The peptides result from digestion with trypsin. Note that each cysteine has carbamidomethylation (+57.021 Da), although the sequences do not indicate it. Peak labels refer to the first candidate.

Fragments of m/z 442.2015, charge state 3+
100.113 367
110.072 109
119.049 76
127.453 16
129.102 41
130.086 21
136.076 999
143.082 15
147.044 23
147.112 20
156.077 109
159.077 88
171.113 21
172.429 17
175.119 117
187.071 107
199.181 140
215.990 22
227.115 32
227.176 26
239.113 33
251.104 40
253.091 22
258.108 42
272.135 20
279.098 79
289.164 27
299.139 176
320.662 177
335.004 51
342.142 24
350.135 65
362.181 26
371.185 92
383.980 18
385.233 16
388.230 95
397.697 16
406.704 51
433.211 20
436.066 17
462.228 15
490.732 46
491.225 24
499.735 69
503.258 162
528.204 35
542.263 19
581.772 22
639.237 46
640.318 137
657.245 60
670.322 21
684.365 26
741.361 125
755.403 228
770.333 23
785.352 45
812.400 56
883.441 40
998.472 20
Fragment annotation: y1 at 175.12, y2 at 289.16, y3 at 388.23, y4 at 503.26, y5 at 640.32, y5²⁺ at 320.66, y6 at 741.36, y6²⁺ at 371.19, y7 at 812.40, y7²⁺ at 406.70, y8 at 883.44, y9 at 998.47, y9²⁺ at 499.74, y2-NH3 at 272.14, y6-H2O²⁺ at 362.18, y7-H2O²⁺ at 397.70, y8-H2O²⁺ at 433.21, y9-H2O²⁺ at 490.73, y9-NH3²⁺ at 491.23, a2 at 299.14, int AA at 143.08, int DA-CO at 159.08, int DA at 187.07, int TH at 239.11, int YD-CO at 251.10, int HD at 253.09, int DAA at 258.11, int YD at 279.10, int YDA at 350.14, immonium H at 110.07, immonium Y at 136.08
Candidate sequences: {"YYDAATHDVNR": 0.99}
Mods: none | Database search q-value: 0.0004 | Precursor neutral mass: 1323.583 Da